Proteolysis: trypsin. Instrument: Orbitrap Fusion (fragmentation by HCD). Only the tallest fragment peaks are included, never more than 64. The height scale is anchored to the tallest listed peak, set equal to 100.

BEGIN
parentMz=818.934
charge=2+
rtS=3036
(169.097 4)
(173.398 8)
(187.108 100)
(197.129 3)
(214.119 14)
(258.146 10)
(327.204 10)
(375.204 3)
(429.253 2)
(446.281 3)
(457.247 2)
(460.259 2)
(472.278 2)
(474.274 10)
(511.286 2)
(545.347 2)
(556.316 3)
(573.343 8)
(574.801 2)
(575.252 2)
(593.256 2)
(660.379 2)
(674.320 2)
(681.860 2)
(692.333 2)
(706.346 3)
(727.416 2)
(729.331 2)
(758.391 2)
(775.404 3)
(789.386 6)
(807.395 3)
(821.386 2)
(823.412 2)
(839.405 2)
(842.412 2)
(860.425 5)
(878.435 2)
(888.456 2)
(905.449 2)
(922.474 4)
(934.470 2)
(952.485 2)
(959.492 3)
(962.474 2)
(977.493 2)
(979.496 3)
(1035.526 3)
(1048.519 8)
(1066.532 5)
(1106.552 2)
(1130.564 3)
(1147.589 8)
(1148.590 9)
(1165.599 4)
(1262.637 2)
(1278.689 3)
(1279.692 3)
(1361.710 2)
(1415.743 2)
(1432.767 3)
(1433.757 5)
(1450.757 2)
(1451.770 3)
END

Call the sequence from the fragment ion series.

Precursor record: m/z 818.934 | charge 2+ | neutral mass 1635.853 Da.

y ions, from the C-terminus, starting at water plus a proton (19.018):
y2 187.108: +168.090 = tentatively A + P, order unknown
y3 258.146: +71.038 = A
y5 472.278: +214.132 = tentatively L/I + T, order unknown
y? 977.493: +505.215 = a gap, not read here
Remainder from the last y ion to MH+: 659.37 = a gap, not read here

Reading from the N-terminal end, the b series starts at a proton (1.007):
b2 214.119: +213.112 = tentatively G + R, or N + V, order unknown
b3 327.204: +113.085 = L/I
b4 474.274: +147.070 = F
b5 573.343: +99.069 = V
b6 660.379: +87.036 = S
b7 775.404: +115.025 = D
b8 922.474: +147.070 = F
b9 979.496: +57.022 = G
b10 1066.532: +87.036 = S
b11 1165.599: +99.067 = V
b12 1278.689: +113.090 = L/I
b14 1450.757: +172.068 = tentatively A + T, or D + G, order unknown
Step from the last b ion to MH+ less water: 168.09 = tentatively A + P, order unknown

The complement of y 258.146 lies 101.03 from b 1278.689: T

What the steps support is <gap 213.112>LFVSDFGSVLTA<gap 168.090>; they leave the rest open. L stands for leucine or isoleucine, which have the same mass.

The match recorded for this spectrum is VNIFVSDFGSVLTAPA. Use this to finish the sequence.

VN accounts for the 213.112 gap (calc. 213.111).
PA accounts for the 168.090 gap (calc. 168.090).
Total: 1635.851 Da calculated, 1635.853 Da from the precursor.

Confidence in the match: very high
Labelled peaks: y2-H2O at 169.097, y2 at 187.108, b2 at 214.119, y3 at 258.146, b3 at 327.204, internal NIF at 375.204, a4 at 446.281, b4-NH3 at 457.247, y5 at 472.278, b4 at 474.274, a5 at 545.347, b5-NH3 at 556.316, b5 at 573.343, b6 at 660.379, b7-NH3 at 758.391, b7 at 775.404, b8-NH3 at 905.449, b8 at 922.474, y10-H2O at 959.492, b9-NH3 at 962.474, y10 at 977.493, b9 at 979.496, b10-H2O at 1048.519, b10 at 1066.532, b11-H2O at 1147.589, b11-NH3 at 1148.590, b11 at 1165.599, b12 at 1278.689, b12 isotope at 1279.692, b13-H2O at 1361.710, b14-H2O at 1432.767, b14-NH3 at 1433.757, b14 at 1450.757, b14 isotope at 1451.770